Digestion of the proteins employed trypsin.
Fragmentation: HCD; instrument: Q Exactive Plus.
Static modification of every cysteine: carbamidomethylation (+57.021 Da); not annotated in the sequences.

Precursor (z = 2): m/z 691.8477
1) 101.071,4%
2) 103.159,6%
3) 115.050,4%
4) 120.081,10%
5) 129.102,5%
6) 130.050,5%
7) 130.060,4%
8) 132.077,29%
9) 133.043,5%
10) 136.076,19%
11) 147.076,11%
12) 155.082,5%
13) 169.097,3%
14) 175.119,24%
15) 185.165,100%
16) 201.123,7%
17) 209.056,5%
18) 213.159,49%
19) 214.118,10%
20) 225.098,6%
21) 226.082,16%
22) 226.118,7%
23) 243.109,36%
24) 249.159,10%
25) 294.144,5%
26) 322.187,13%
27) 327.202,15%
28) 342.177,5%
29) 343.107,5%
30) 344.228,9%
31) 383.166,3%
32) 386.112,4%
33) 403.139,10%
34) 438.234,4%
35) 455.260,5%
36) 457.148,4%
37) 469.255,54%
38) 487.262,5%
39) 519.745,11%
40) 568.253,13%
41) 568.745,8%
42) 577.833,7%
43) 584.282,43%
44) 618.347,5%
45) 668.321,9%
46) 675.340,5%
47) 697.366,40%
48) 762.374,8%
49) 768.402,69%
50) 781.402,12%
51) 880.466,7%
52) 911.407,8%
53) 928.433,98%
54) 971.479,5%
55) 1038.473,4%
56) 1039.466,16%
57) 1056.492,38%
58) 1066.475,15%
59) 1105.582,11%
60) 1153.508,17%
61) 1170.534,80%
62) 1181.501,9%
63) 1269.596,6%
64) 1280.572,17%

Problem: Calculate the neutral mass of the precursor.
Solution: 1381.681 Da [(m/z − 1.00728) × 2].

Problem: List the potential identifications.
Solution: LVNQCALDFFR
How sure: 99%

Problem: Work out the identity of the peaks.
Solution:
101.071 Q immonium
120.081 F immonium
133.043 C(cam) immonium
175.119 y1
185.165 a2
213.159 b2
214.118 int. VN
243.109 int. NQ
322.187 y2
327.202 b3
342.177 int. VNQ
403.139 int. NQC
438.234 b4-NH3
455.260 b4
469.255 y3
519.745 y8-H2O++
584.282 y4
668.321 b6-H2O
697.366 y5
768.402 y6
781.402 b7-H2O
911.407 y7-NH3
928.433 y7
1038.473 y8-H2O
1039.466 y8-NH3
1056.492 y8
1153.508 y9-NH3
1170.534 y9
1269.596 y10

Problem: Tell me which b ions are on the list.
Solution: b2, b3 and b4.

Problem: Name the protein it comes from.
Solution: NADH dehydrogenase [ubiquinone] 1 alpha subcomplex subunit 8 (NDUFA8, F1SLR1), residues 139 to 149; it is shared, with other genes numbering 6.

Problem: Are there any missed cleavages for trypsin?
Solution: Missed sites: 0.